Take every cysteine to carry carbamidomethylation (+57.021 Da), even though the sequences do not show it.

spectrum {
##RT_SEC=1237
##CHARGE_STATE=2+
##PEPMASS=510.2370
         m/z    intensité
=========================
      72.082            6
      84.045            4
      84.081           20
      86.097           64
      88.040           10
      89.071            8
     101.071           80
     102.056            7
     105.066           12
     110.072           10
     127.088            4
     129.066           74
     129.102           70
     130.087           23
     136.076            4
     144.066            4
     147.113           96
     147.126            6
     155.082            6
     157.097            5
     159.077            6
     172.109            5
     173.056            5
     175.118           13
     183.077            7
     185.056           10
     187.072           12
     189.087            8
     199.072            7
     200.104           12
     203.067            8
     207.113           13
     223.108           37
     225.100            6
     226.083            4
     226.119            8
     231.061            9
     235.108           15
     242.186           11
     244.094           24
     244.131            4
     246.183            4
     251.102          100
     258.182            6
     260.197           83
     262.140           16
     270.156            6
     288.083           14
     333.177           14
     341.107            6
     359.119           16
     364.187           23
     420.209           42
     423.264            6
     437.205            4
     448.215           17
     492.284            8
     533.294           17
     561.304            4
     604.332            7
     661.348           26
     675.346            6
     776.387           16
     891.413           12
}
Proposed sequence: GADDGAISADK
Confidence in the match: 99%
Mods: none
Elemental formula: C40H66N12O19
Calculated mass: 1018.4567 Da
Precursor error: +2.7 ppm
Protein's organism: Caenorhabditis elegans
Order not shown by the fragments: G1-A2
Assigned peaks: 147.11: y1; 101.07: a2; 129.07: b2; 129.10: y1-H2O; 86.10: imm L/I; 420.21: y4; 661.35: y7; 244.09: b3; 130.09: y1-NH3; 84.08: imm K-NH3; 533.29: y5; 262.14: y2; 776.39: y8; 359.12: b4; 288.08: int DDG; 333.18: y3; 891.41: y9; 187.07: int AD; 88.04: imm D; 231.06: int DD; 203.07: int DD-CO; 604.33: y6; 159.08: int SA; 341.11: b4-H2O; 173.06: int DG; 244.13: y2-H2O; 226.08: b3-H2O; 437.21: y9-H2O 2+

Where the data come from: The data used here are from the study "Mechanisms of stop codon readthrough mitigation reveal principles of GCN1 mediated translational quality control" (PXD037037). Organisms in this study: Caenorhabditis elegans and Homo sapiens. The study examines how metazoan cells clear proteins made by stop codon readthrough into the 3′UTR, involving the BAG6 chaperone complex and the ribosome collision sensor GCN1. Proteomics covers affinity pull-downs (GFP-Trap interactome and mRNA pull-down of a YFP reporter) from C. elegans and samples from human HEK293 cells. Protease used: trypsin. Fragmentation: HCD; instrument: Q Exactive HF.